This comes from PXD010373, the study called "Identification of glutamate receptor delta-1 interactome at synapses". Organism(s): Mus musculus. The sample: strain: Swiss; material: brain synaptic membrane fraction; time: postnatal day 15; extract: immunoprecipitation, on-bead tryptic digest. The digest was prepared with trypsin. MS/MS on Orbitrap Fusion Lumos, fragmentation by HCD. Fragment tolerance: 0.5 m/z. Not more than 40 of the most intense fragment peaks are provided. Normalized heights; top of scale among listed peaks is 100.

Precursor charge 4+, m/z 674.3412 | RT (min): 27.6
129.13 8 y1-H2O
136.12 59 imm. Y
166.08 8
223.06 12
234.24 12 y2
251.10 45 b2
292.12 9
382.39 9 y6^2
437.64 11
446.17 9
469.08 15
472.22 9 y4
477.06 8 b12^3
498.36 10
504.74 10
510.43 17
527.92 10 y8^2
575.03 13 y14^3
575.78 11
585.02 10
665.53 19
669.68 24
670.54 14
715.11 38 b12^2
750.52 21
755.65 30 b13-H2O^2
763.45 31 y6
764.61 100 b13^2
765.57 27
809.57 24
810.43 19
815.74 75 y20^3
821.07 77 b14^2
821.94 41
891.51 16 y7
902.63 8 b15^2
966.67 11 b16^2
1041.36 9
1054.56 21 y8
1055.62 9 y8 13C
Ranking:
#1 LHHTQNLERDPSVLYQYQTHSK - 0.90
Formula: C118H180N36O37
Mass error: +1.7 ppm
Matched intensity: 65%
Backbone bonds with an ion: 9 of 21
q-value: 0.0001
Protein: Rho GTPase-activating protein 32 (Arhgap32, Q811P8)
Position in protein: 1993-2014
Observed mass: 2693.336 Da
Order taken from the database: L1-H2, H3-E8, R9-S12, Y17-Q18, T19-H20, S21-K22